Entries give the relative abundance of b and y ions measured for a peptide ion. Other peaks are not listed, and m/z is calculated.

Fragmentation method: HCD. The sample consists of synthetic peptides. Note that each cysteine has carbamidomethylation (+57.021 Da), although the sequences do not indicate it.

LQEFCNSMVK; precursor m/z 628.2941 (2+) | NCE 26
147.11 0.15 <y1>
242.15 0.50 <b2>
246.18 0.03 <y2>
371.19 0.14 <b3>
571.75 0.04 <y9^2+>
578.30 0.03 <y5>
738.33 0.18 <y6>
885.40 0.35 <y7>
1014.44 1.00 <y8>

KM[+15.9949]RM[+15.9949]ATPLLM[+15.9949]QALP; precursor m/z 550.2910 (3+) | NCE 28
116.07 0.77 <y1>
229.15 0.11 <y2>
376.18 0.01 <b6^2+>
481.25 0.06 <b8^2+>
537.79 0.32 <b9^2+>
611.31 0.41 <b10^2+>
675.34 0.61 <b11^2+>
687.37 0.01 <y12^2+>
688.37 0.01 <y6>
710.86 1.00 <b12^2+>
751.36 0.02 <b6>
767.40 0.47 <b13^2+>
961.50 0.01 <b8>
1074.58 0.02 <b9>
1221.62 0.01 <b10>

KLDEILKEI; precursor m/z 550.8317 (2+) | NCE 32
132.10 0.14 <y1>
242.19 0.39 <b2>
261.14 0.11 <y2>
357.21 0.17 <b3>
389.24 0.48 <y3>
420.76 0.01 <b7^2+>
485.28 0.79 <b8^2+>
486.26 0.13 <b4>
502.32 0.21 <y4>
599.34 0.54 <b5>
615.41 0.06 <y5>
712.42 1.00 <b6>
744.45 0.10 <y6>
840.52 0.45 <b7>
859.48 0.33 <y7>
969.56 0.11 <b8>
972.56 0.22 <y8>

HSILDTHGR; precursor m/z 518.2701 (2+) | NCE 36
175.12 0.10 <y1>
225.10 0.83 <b2>
232.14 0.09 <y2>
338.18 0.10 <b3>
369.20 0.06 <y3>
470.25 0.73 <y4>
566.29 0.08 <b5>
585.27 0.26 <y5>
698.36 0.41 <y6>
811.44 0.67 <y7>
898.47 1.00 <y8>